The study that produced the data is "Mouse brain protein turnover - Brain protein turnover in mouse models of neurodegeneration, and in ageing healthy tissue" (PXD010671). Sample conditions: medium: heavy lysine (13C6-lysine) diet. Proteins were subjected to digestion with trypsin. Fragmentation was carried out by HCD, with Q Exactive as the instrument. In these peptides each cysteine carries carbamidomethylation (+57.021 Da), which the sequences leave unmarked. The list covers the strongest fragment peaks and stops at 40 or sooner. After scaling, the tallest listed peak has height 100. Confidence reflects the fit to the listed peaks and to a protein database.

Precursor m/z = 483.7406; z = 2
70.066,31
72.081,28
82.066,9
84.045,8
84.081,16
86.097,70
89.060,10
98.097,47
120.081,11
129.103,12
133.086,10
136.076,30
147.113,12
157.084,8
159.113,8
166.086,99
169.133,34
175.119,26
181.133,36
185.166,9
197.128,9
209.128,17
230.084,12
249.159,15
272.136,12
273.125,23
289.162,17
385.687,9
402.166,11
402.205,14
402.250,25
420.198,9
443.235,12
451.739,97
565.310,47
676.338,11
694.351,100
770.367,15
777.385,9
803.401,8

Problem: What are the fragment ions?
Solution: 72.081 imm(V), 84.045 imm(E-H2O), 86.097 imm(L/I), 98.097 a1, 136.076 imm(Y), 175.119 y1, 209.128 b2-CH4SO, 272.136 y2-NH3, 273.125 b2, 289.162 y2, 402.166 b3, 402.250 y3, 451.739 parent-CH4SO^2+, 565.310 y4, 676.338 y5-H2O, 694.351 y5, 777.385 y6-CH4SO

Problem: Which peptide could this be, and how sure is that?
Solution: [+26.0157]-VM[+15.9949]EYINR
Chance of being right: 90%

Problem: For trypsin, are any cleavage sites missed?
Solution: Missed cleavages: none.

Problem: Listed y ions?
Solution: y1, y2, y3, y4 and y5.